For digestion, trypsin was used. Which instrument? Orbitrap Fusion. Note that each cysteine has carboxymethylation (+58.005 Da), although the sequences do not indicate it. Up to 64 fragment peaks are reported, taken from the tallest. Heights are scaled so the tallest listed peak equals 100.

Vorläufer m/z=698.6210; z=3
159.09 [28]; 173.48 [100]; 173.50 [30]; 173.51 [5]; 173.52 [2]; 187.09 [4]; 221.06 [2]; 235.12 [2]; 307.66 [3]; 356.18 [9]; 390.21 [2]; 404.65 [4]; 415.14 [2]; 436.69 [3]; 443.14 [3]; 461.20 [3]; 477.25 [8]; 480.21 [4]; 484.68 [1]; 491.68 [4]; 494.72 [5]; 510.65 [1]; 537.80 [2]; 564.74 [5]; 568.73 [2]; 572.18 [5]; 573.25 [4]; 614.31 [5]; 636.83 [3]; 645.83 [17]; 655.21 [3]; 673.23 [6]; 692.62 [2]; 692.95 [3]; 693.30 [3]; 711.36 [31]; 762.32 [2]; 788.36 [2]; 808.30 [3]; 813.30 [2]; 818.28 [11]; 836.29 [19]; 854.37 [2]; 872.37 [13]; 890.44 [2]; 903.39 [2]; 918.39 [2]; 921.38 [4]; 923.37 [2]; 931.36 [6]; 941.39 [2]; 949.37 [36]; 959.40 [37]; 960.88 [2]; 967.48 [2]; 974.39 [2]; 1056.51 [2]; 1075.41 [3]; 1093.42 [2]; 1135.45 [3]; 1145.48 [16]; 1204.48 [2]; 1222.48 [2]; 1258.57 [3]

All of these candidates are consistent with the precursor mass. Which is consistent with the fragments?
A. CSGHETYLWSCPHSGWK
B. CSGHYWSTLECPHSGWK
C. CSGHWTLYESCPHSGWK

Answer A: CSGHETYLWSCPHSGWK. A count of matched b and y ions gives 20 for A, 12 for B and 14 for C.

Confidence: confident, 99%
Ion assignments:
imm W 159.09
a2+ 221.06
internal PH 235.12
y5++ 307.66
y6++ 356.18
y3+ 390.21
a4+ 415.14
y7++ 436.69
b4+ 443.14
y4+ 477.25
y8++ 480.21
y9-NH3++ 564.74
b5+ 572.18
y9++ 573.25
y5+ 614.31
b6-H2O+ 655.21
b6+ 673.23
p-H2O+++ 692.62
p-NH3+++ 692.95
y6+ 711.36
a7+ 808.30
b7-H2O+ 818.28
b7+ 836.29
y7-H2O+ 854.37
y7+ 872.37
a8+ 921.38
b8-H2O+ 931.36
y8-H2O+ 941.39
b8+ 949.37
y8+ 959.40
b9+ 1135.45
y9+ 1145.48
b10-H2O+ 1204.48
b10+ 1222.48
y10+ 1258.57